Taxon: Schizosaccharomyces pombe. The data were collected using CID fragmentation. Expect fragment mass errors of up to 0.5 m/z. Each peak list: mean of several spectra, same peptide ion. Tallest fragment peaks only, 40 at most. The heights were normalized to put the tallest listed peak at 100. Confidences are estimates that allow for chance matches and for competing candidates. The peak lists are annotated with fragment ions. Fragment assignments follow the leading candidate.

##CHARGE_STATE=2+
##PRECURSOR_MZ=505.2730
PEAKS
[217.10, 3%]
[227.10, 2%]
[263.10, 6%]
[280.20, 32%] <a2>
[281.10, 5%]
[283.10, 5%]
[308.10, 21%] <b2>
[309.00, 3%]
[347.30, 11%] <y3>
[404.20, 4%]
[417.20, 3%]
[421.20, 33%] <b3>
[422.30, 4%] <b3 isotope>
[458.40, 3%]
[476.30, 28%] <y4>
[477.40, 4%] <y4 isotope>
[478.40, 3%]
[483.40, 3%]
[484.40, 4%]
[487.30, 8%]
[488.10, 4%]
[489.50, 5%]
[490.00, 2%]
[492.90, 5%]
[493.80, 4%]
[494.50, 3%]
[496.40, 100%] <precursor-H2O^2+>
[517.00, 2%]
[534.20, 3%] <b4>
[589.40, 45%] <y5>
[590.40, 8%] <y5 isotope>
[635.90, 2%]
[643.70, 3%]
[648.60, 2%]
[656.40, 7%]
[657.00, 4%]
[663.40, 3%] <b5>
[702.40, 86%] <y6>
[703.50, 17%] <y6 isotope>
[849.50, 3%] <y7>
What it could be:
* C[+57.0215]FLIESLK | 0.99
Molecular formula: C46H76N10O13S
Matched intensity: 81%
Taxon: Schizosaccharomyces pombe
Residues whose order the peaks leave open: S6-K8